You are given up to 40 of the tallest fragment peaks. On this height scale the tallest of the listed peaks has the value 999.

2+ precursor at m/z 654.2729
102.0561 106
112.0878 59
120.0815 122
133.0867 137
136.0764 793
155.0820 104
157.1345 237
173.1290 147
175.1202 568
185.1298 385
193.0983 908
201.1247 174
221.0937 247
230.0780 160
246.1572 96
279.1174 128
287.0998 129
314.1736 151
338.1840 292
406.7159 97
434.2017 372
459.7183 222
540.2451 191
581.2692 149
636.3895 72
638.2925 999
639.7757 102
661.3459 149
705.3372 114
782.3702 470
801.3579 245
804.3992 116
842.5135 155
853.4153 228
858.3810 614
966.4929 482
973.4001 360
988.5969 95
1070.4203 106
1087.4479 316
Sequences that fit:
#1 GYNDGYGFGSDR: 0.99
Chemical formula: C56H74N16O21 | Calculated monoisotopic mass: 1306.5214 Da | Precursor error: +7.5 ppm | Intensity explained: 58% | Cleavages seen: 8 of 11 | Precursor neutral mass: 1306.531 Da | Order not fixed by the main ion series: G1-Y2, G9-D11
Fragment assignments: y1 (175.12), y4 (434.20), y5 (581.27), y6 (638.29), y7 (801.36), y8 (858.38), y9 (973.40), y10 (1087.45), b2 (221.09), y10-NH3 (1070.42), a2 (193.10), internal ND (230.08), internal NDG (287.10), imm. R-NH3 (112.09), imm. F (120.08), imm. Y (136.08)

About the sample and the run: Sample species: Homo sapiens. Recorded for this sample: method: Q Exactive, LC-MS/MS. The spectra were recorded with HCD fragmentation.